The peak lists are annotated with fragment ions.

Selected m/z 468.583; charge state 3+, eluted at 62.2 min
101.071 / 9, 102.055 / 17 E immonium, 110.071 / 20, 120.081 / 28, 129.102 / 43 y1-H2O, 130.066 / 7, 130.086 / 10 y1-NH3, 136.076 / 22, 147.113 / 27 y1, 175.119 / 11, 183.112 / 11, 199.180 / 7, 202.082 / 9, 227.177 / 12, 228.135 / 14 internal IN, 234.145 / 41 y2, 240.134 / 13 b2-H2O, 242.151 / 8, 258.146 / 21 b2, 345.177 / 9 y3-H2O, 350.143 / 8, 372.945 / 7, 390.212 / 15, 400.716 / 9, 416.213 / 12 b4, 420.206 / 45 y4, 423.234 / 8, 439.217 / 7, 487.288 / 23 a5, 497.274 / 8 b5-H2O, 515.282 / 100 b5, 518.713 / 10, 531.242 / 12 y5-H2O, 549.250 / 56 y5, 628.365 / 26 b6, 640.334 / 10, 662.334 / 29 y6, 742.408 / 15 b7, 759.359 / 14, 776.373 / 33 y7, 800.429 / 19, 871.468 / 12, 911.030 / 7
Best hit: KETGVINLEGESK
Assignment confidence: 99%
Modifications: none
Calculated mass: 1402.7304 Da
Bonds covered: 9 of 12
Protein: ATP synthase subunit beta, mitochondrial (ATP2, P00830)
Position in protein: 235-247
Protein's organism: Saccharomyces cerevisiae
Observed mass: 1402.727 Da
Peptide ends: one end was not made by the enzyme

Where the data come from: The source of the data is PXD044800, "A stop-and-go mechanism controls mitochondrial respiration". The sample analysed here came from Saccharomyces cerevisiae. Conditions of this sample: material: mitochondria. The protein sample was treated with trypsin for digestion. Instrument for these spectra: Orbitrap Exploris 480.